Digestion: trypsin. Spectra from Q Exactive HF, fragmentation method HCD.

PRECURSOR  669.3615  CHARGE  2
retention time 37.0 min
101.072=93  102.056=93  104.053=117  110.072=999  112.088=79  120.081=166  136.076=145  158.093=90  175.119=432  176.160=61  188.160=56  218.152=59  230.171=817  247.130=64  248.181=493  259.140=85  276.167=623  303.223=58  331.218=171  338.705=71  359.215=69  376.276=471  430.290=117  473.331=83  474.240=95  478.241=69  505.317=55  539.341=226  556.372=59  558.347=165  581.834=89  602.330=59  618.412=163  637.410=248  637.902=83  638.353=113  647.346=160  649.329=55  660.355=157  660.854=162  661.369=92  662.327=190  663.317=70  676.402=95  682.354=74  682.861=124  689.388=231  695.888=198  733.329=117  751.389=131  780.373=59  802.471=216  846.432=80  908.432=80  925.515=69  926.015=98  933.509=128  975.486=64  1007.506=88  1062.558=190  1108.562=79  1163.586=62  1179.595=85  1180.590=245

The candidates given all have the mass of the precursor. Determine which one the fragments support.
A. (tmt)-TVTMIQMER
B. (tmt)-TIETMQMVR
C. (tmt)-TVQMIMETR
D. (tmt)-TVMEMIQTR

C, (tmt)-TVQMIMETR.

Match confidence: 0.99
Explained peaks: 230.171 [whole tag]; 276.167 [y2]; 175.119 [y1]; 689.388 [b4]; 802.471 [b5]; 1062.558 [b7]; 331.218 [b1]; 558.347 [b3]; 660.854 [precursor-17^2]; 660.355 [precursor-18^2]; 933.509 [b6]; 104.053 [imm. M]; 430.290 [b2]; 101.072 [imm. Q]; 102.056 [imm. E]; 158.093 [y1-17]; 1007.506 [y8]; 259.140 [y2-17]; 908.432 [y7]; 112.088 [imm. R-17]; 1163.586 [b8]; 780.373 [y6]; 303.223 [a1]; 649.329 [y5]